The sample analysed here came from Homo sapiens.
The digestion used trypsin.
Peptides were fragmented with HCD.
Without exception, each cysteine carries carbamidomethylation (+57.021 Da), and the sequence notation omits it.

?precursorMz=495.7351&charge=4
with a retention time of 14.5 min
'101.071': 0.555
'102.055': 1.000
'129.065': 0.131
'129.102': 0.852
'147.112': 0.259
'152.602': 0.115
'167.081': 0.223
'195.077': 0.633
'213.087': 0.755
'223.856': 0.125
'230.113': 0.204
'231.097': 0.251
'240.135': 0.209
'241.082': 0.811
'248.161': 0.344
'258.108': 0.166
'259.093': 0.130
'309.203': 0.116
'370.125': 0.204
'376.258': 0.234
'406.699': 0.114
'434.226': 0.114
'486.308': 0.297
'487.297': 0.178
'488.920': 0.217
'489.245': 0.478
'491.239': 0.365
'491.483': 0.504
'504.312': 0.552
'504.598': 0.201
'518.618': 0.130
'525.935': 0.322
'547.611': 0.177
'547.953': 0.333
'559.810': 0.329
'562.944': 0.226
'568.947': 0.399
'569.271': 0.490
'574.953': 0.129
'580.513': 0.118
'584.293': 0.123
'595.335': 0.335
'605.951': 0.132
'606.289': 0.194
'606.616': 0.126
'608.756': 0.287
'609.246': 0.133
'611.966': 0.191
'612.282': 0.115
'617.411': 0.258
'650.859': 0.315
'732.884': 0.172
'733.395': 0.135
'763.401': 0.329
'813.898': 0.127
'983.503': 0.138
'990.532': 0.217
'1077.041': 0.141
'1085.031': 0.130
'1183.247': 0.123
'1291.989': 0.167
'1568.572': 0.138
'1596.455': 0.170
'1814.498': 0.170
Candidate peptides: {"QEEEM[Oxidation]QAKEDELQKTK": "99%"}
Chemical formula: C80H134N22O34S; Calculated mass: 1978.9154 Da; Error: -2.0 ppm; Bonds covered: 10 of 15; Protein: Myosin-11 (MYH11, P35749); Taxon: Homo sapiens; Observed mass: 1978.911 Da; Order taken from the database: Q1-E2, M5-Q6, E9-E11
Marked peaks:
102.055 → imm. E
129.102 → y1-H2O
241.082 → b2-NH3
101.071 → a1
504.312 → y4
491.483 → parent-NH3++++
491.239 → parent-H2O++++
248.161 → y2
595.335 → y10++
559.810 → y9++
486.308 → y4-H2O
608.756 → b10-H2O++
147.112 → y1
617.411 → y5
376.258 → y3
488.920 → y12+++
990.532 → y8
370.125 → b3-NH3
230.113 → a2
487.297 → y4-NH3
732.884 → y12++
258.108 → b2
609.246 → b10-NH3++
574.953 → y14+++
309.203 → y5++